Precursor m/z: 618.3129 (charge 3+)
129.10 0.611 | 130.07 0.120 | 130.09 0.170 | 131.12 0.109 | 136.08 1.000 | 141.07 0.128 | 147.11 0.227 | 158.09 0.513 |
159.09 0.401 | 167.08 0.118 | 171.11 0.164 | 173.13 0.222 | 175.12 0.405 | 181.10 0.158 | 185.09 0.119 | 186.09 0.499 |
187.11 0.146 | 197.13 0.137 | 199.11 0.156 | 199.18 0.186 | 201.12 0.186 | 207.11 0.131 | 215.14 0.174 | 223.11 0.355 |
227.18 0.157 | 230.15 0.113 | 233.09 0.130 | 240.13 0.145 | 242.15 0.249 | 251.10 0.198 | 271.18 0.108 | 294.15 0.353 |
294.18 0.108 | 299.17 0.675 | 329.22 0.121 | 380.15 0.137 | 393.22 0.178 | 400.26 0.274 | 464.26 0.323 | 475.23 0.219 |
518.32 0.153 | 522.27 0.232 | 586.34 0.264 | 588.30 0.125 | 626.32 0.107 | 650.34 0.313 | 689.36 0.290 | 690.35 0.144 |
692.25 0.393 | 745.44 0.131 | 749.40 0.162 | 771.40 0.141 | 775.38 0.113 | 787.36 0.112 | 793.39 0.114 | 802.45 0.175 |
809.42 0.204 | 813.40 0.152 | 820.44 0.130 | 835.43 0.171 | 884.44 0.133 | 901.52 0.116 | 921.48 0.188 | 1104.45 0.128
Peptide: NAILQSGSPTAYWAVM[Oxidation]K - 99%
PTMs: oxidation on M16
Monoisotopic mass: 1851.9189 Da
Precursor mass error: -1.1 ppm
Backbone bonds with an ion: 10 of 16
Order not fixed by the main ion series: N1-A2, L4-S8, P9-T10
Peak annotations: y1-H2O+ at 129.10 | y1-NH3+ at 130.09 | Imm-Y at 136.08 | y1+ at 147.11 | a2+ at 158.09 | Imm-W at 159.09 | b2+ at 186.09 | y2-CH4SO+ at 230.15 | a3+ at 271.18 | y2+ at 294.15 | b3+ at 299.17 | y3-CH4SO+ at 329.22 | y3+ at 393.22 | y4-CH4SO+ at 400.26 | y4+ at 464.26 | y5-CH4SO+ at 586.34 | y5+ at 650.34 | y6-CH4SO+ at 749.40 | b8+ at 771.40 | y6+ at 813.40 | y7-CH4SO+ at 820.44 | y7+ at 884.44

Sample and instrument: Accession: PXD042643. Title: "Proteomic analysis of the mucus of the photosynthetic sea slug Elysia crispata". Species: Elysia crispata. Recorded for this sample: material: mucus; time: adult. The peptides result from digestion with trypsin. The measurements used Q Exactive as the mass spectrometer and HCD for fragmentation.